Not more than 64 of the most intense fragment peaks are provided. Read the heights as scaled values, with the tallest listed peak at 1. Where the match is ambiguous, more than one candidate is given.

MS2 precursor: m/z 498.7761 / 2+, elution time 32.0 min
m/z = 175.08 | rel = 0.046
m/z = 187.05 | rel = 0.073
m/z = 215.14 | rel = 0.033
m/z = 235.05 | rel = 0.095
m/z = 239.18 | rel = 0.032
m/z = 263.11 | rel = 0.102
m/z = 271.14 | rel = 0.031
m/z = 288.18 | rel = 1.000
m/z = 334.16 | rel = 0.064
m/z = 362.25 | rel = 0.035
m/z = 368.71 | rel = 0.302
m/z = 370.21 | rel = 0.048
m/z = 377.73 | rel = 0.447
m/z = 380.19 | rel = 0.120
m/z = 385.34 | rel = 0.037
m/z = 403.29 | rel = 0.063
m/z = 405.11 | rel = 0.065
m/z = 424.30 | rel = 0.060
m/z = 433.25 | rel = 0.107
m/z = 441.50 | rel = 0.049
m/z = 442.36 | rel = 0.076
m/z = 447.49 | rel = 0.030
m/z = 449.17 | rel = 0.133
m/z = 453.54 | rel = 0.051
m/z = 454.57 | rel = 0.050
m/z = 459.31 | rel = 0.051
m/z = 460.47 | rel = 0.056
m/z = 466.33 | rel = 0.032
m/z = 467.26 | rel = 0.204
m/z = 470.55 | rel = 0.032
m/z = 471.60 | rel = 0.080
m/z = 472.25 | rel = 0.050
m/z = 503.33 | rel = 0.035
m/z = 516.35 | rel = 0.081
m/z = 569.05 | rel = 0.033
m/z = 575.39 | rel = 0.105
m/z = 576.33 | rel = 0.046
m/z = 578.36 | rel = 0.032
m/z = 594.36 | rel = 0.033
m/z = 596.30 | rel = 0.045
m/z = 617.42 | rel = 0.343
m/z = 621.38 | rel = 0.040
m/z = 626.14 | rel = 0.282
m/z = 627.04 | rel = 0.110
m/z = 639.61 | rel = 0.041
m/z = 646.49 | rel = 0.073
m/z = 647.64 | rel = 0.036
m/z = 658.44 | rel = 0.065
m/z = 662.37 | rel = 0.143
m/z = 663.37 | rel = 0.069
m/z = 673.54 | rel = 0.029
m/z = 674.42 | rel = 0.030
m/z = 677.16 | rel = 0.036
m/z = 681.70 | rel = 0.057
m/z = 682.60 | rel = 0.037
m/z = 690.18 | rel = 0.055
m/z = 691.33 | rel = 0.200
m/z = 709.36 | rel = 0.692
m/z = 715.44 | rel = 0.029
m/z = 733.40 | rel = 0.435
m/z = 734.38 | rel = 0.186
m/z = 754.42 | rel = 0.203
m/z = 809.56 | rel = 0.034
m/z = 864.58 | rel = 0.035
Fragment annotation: 175.08 -> y1, 288.18 -> y2, 403.29 -> y3, 516.35 -> y4, 617.42 -> y5, 754.42 -> y6, 377.73 -> y6^2+, 380.19 -> b3, 594.36 -> b5, 709.36 -> b6, 271.14 -> y2-17, 368.71 -> y6-18^2+, 433.25 -> y7-18^2+, 362.25 -> b3-18, 691.33 -> b6-18, 215.14 -> a2
Sequence: IEHTIDLR
Chance of being right: 99%
Runners-up: none in contention
Mods: none
Formula: C43H73N13O14
Calculated monoisotopic mass: 995.5400 Da
Explained intensity: 51%
Order not shown by the fragments: I1-E2

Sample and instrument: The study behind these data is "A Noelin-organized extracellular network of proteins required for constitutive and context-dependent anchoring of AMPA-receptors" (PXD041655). Organisms in this study: Mus musculus and Rattus norvegicus. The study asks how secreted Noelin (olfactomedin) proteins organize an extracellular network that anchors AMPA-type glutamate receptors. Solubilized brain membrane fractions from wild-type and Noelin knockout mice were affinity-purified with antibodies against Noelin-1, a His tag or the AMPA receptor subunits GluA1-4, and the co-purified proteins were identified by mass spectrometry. Sample details: method: Orbitrap Elite, nanoLC-MS/MS, CID top-10, positive; genotype: Noelin-1/2/3 triple knockout; treatment: affinity purification with anti-GluA1-4 antibody mix. Enzyme used for proteolysis: trypsin. The method of fragmentation was CID. Expect fragment mass errors of up to 0.5 m/z.